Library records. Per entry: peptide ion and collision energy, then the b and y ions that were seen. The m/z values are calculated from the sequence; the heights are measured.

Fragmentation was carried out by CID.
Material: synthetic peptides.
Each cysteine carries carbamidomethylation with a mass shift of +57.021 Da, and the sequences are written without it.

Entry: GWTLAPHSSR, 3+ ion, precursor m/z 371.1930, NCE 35
    175.095	2 y3^2
    175.119	2 y1
    243.625	2 y4^2
    244.108	27 b2
    262.151	1 y2
    292.151	2 y5^2
    327.670	10 y6^2
    345.156	6 b3
    349.183	9 y3
    382.198	1 b7^2
    384.212	18 y7^2
    425.714	12 b8^2
    434.735	100 y8^2
    458.240	5 b4
    469.230	3 b9^2
    486.242	1 y4
    529.277	1 b5
    583.295	2 y5
    626.330	1 b6
    654.332	1 y6
    767.416	1 y7

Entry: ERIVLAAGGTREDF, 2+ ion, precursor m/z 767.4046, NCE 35
    281.113	1 y2
    286.151	2 b2
    377.235	1 b7^2
    391.177	1 y7^2
    399.235	1 b3
    410.156	1 y3
    434.256	1 b9^2
    462.215	1 y9^2
    498.303	2 b4
    518.757	1 y10^2
    562.830	6 b11^2
    566.257	1 y4
    568.291	1 y11^2
    611.388	4 b5
    624.833	1 y12^2
    627.352	9 b12^2
    667.305	1 y5
    682.425	4 b6
    684.865	100 b13^2
    702.883	41 y13^2
    724.326	1 y6
    753.462	3 b7
    781.348	4 y7
    810.483	2 b8
    852.385	6 y8
    867.505	2 b9
    923.422	8 y9
    968.552	2 b10
    1036.506	6 y10
    1124.653	1 b11
    1135.574	4 y11
    1248.658	7 y12
    1253.696	1 b12
    1368.723	1 b13
    1404.759	1 y13

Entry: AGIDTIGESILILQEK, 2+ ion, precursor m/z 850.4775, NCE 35
    242.150	1 b3
    276.155	3 y2
    357.177	6 b4
    404.214	13 y3
    458.225	5 b5
    472.295	1 y8^2
    517.298	46 y4
    565.327	1 y10^2
    571.309	15 b6
    628.330	5 b7
    630.382	29 y5
    672.393	2 y12^2
    743.466	25 y6
    757.373	14 b8
    786.448	10 y14^2
    814.959	2 y15^2
    844.405	1 b9
    856.550	6 y7
    943.582	25 y8
    957.489	9 b10
    1070.573	17 b11
    1072.625	17 y9
    1129.646	100 y10
    1183.657	24 b12
    1242.730	15 y11
    1296.741	16 b13
    1343.778	8 y12
    1424.800	6 b14
    1458.805	3 y13
    1553.842	4 b15
    1571.889	1 y14

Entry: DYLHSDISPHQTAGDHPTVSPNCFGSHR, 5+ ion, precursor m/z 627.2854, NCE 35
    200.109	2 y3^2
    228.619	3 y4^2
    255.115	1 y6^3
    265.124	1 b4^2
    279.098	8 b2
    293.129	1 y7^3
    302.154	10 y5^2
    312.178	8 y2
    325.480	1 y8^3
    354.491	2 y9^3
    366.153	3 b6^2
    382.169	12 y6^2
    387.514	1 y10^3
    389.181	1 b10^3
    392.182	4 b3
    399.210	12 y3
    421.196	2 y11^3
    422.695	5 b7^2
    439.190	2 y7^2
    453.547	26 y12^3
    456.231	100 y4
    466.211	1 b8^2
    487.717	13 y8^2
    499.233	6 y13^3
    508.236	2 b14^3
    529.241	12 b4
    531.233	5 y9^2
    537.576	3 y14^3
    556.583	34 y15^3
    580.262	6 y16^3
    580.767	8 y10^2
    583.267	22 b10^2
    592.264	28 b16^3
    603.300	64 y5
    613.945	8 y17^3
    616.273	27 b5
    647.297	15 b11^2
    658.298	7 b18^3
    679.817	22 y12^2
    691.320	5 b19^3
    697.820	9 b12^2
    702.317	5 y19^3
    720.331	78 b20^3
    731.299	35 b6
    733.339	10 b13^2
    734.668	10 y20^3
    761.850	1 b14^2
    763.330	20 y6
    763.679	20 y21^3
    790.696	66 b22^3
    805.860	4 y14^2
    819.363	16 b15^2
    844.040	40 b23^3
    844.384	40 b7
    868.726	6 y24^3
    869.889	4 y16^2
    877.373	5 y7
    887.893	40 b16^2
    893.063	2 b24^3
    914.413	2 y25^3
    920.413	2 y17^2
    931.416	9 b8
    936.419	1 b17^2
    941.081	2 b26^3
    974.426	2 y8
    986.767	1 b27^3
    986.943	1 b18^2
    1028.468	2 b9
    1036.477	5 b19^2
    1061.458	1 y9
    1079.993	6 b20^2
    1160.527	1 y10
    1165.527	1 b10
    1185.541	1 b22^2
    1265.556	1 b23^2
    1293.586	1 b11
    1394.634	1 b12
    1465.671	1 b13
    1637.719	1 b15

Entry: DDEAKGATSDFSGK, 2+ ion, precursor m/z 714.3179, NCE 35
    204.134	1 y2
    231.061	5 b2
    291.166	5 y3
    344.151	1 b7^2
    360.104	9 b3
    406.693	1 y8^2
    431.141	14 b4
    438.191	28 b9^2
    438.235	28 y4
    499.251	13 y10^2
    534.770	34 y11^2
    553.262	4 y5
    559.236	2 b5
    569.238	1 b11^2
    599.291	26 y12^2
    612.754	1 b12^2
    616.257	3 b6
    640.294	10 y6
    641.265	2 b13^2
    656.804	35 y13^2
    687.294	8 b7
    741.341	17 y7
    788.342	3 b8
    812.378	11 y8
    869.400	100 y9
    875.374	2 b9
    990.401	24 b10
    997.495	18 y10
    1068.532	7 y11
    1137.469	3 b11
    1197.575	1 y12
    1224.501	3 b12
    1281.523	3 b13

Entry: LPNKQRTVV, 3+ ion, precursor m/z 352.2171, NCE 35
    118.086	2 y1
    211.144	1 b2
    217.155	1 y2
    227.145	1 b4^2
    291.174	1 b5^2
    301.685	1 y5^2
    318.202	1 y3
    325.187	1 b3
    365.732	1 y6^2
    369.224	1 b6^2
    419.748	1 b7^2
    422.754	9 y7^2
    453.282	1 b4
    471.280	100 y8^2
    474.303	1 y4
    581.341	1 b5
    602.362	1 y5
    730.457	1 y6
    844.500	1 y7